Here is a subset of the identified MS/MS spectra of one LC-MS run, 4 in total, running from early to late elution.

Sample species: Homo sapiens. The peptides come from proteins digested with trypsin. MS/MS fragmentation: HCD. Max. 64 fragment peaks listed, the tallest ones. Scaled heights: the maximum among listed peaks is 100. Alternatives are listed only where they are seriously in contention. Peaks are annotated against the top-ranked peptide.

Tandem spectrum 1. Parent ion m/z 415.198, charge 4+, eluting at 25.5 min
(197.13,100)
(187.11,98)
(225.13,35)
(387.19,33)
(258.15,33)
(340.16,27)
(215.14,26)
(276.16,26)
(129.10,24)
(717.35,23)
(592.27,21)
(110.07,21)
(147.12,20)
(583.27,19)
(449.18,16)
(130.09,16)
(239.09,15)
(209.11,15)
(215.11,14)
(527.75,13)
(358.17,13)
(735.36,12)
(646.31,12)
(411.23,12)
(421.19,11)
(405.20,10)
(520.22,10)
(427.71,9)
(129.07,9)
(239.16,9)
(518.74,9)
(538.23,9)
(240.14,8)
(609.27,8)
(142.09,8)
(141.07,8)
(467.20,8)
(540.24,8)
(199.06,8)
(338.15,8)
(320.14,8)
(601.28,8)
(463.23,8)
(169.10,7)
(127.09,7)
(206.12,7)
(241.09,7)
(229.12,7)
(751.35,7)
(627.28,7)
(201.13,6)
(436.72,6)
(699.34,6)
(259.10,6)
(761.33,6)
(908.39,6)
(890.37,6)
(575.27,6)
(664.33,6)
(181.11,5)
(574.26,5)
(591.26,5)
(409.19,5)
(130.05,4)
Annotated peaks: y1 at 147.12, y2 at 276.16, y3 at 405.20, y6 at 664.33, y7 at 735.36, y8^2+ at 436.72, y11^2+ at 601.28, b3 at 358.17, y1-H2O at 129.10, y1-NH3 at 130.09, y2-H2O at 258.15, y3-H2O at 387.19, y5-H2O at 575.27, y6-H2O at 646.31, y7-H2O at 717.35, y8-H2O^2+ at 427.71, y9-H2O^2+ at 463.23, y10-H2O^2+ at 527.75, y11-H2O^2+ at 592.27, b2-H2O at 225.13, b3-H2O at 340.16, a2 at 215.14, internal AH-CO at 181.11, internal DV-CO at 187.11, internal LD-CO at 201.13, internal AH at 209.11, internal DV at 215.11, internal LD at 229.12, internal EE-H2O at 241.09, internal EE at 259.10, internal EAH-H2O at 320.14, internal EAH at 338.15, internal EAHA at 409.19, internal EEAH at 467.20, Imm-H at 110.07
Ranking:
1. ELDVEEAHAASTEEK [99%]
PTMs: none
Species: Homo sapiens
Measured neutral mass: 1656.763 Da

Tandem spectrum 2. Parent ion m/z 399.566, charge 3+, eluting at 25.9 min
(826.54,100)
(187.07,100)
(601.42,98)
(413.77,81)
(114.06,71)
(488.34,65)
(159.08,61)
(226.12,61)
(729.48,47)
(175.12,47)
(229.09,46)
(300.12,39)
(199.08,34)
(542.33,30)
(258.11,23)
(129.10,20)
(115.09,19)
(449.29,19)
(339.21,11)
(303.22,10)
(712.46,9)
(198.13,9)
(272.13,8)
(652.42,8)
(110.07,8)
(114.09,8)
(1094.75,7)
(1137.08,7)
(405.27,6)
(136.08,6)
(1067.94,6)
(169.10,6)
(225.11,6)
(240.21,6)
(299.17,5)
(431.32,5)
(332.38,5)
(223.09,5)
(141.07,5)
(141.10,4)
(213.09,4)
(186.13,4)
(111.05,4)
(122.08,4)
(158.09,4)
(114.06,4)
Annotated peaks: y2 at 303.22, y4 at 488.34, y5 at 601.42, y6 at 729.48, y7 at 826.54, y7^2+ at 413.77, y8^2+ at 449.29, y10^2+ at 542.33, b1 at 114.06, b2 at 229.09, b3 at 300.12, y1-H2O at 129.10, y6-NH3 at 712.46, a3 at 272.13, internal AP-CO at 141.10, internal DA-CO at 159.08, internal AP at 169.10, internal GK at 186.13, internal DA at 187.07, internal PQ-CO at 198.13, internal PQ at 226.12, internal DAA at 258.11, internal PQL at 339.21
Ranking:
1. (ac)-ADAAPQLGKRK [99%]
PTMs: acetylation on the N-terminus
Species: Homo sapiens
Measured neutral mass: 1195.676 Da

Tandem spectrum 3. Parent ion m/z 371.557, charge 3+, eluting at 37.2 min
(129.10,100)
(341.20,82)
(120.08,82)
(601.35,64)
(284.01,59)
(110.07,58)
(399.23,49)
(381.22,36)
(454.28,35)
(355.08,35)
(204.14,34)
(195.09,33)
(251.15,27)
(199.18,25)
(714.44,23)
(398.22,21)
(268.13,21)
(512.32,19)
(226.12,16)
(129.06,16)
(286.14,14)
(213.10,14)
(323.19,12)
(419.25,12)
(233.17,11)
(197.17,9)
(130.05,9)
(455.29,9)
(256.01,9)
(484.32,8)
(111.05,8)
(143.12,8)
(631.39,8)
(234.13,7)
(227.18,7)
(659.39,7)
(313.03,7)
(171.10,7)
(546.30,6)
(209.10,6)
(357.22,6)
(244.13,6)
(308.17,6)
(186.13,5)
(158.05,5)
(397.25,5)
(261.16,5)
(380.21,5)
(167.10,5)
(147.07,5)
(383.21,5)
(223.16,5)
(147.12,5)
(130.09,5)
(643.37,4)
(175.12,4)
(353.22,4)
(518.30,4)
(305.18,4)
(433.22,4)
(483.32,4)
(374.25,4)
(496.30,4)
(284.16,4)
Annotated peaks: y1 at 147.12, y2 at 204.14, y3 at 341.20, y3^2+ at 171.10, y4 at 454.28, y5 at 601.35, y6 at 714.44, b1 at 158.05, b2 at 286.14, b3 at 399.23, b4 at 512.32, b5 at 659.39, y1-H2O at 129.10, y1-NH3 at 130.09, y2-H2O at 186.13, y3-H2O at 323.19, b2-H2O at 268.13, b3-H2O at 381.22, a1 at 130.05, a4 at 484.32, a5 at 631.39, internal HG-CO at 167.10, internal HG at 195.09, internal II-CO at 199.18, internal LH-CO at 223.16, internal II at 227.18, internal IF-CO at 233.17, internal LH at 251.15, internal IF at 261.16, internal LHG at 308.17, internal IIF at 374.25, internal FLH at 398.22, Imm-H at 110.07, Imm-F at 120.08
Ranking:
1. (ac)-DKIIFLHGK [99%]
PTMs: acetylation on the N-terminus
Species: Homo sapiens
Measured neutral mass: 1111.649 Da

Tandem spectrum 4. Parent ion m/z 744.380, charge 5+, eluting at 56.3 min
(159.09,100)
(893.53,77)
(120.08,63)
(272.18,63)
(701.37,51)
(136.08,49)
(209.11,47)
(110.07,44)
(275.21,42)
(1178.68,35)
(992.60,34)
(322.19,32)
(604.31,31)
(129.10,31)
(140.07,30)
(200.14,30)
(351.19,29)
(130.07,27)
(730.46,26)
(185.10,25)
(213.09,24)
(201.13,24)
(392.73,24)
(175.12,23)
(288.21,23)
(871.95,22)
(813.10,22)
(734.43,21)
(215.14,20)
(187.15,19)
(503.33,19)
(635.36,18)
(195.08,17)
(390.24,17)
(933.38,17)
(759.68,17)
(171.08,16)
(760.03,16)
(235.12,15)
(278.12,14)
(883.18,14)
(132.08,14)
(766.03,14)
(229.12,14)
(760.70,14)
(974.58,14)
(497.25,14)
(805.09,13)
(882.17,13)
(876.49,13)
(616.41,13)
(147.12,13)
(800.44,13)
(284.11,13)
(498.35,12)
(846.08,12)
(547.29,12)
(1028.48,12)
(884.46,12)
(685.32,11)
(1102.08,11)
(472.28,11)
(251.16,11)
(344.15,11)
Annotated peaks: y1 at 147.12, y2 at 275.21, y3 at 390.24, y4 at 503.33, y5 at 616.41, y6 at 730.46, y7 at 893.53, y8 at 992.60, y9 at 1178.68, y1-H2O at 129.10, y7-NH3 at 876.49, y8-H2O at 974.58, Imm-H at 110.07, Imm-Y at 136.08, Imm-W at 159.09
Ranking:
1. (ac)-ETGDDYRNITLPHLESQSLSIQWVYNILDKK [90%]
PTMs: acetylation on the N-terminus
Species: Homo sapiens
Measured neutral mass: 3716.864 Da